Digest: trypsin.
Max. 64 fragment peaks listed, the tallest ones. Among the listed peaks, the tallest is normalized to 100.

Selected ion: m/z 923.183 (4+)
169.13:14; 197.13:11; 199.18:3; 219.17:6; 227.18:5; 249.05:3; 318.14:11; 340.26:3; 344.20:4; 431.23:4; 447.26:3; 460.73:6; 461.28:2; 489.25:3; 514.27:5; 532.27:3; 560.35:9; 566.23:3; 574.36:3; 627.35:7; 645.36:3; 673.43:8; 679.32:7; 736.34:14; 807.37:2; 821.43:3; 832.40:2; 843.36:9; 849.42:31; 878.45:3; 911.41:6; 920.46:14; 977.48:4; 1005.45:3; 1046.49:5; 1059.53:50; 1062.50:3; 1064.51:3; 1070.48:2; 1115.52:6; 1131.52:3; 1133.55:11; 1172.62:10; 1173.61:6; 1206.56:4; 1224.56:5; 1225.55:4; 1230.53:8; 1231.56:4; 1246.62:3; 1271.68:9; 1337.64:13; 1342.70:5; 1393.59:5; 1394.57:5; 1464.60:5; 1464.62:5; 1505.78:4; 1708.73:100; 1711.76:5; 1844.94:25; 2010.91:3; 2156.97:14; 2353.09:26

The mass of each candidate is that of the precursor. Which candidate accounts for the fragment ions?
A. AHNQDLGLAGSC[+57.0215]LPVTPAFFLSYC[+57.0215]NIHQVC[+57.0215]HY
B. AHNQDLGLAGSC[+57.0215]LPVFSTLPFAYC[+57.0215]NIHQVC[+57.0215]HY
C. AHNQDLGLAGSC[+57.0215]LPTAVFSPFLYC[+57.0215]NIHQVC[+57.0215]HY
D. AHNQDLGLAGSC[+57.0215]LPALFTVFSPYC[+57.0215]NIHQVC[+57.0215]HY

Candidate B. The b and y ions that match come to 17 for A, 21 for B, 16 for C and 16 for D.

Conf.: almost certain
Peak identities: y6 843.36; y8 +NI 1070.48; y9 +C[+57.0215] 1230.53; y10 +Y 1393.59; y11 +A 1464.62; y13 +PF 1708.73; y14²⁺ +L 911.41; y16²⁺ +ST 1005.45; y17 +F 2156.97; y19 +PV 2353.09; b5 566.23; b6 +L 679.32; b7 +G 736.34; b8 +L 849.42; b9 +A 920.46; b9²⁺ 460.73; b10 +G 977.48; b10²⁺ 489.25; b11 +S 1064.51; b12 +C[+57.0215] 1224.56; b13 +L 1337.64; b8-NH3 832.40; b11-H2O 1046.49; a8 821.43; internal PV-CO 169.13; internal PV 197.13; internal PVF 344.20; internal PVFS 431.23; internal PVFSTL 645.36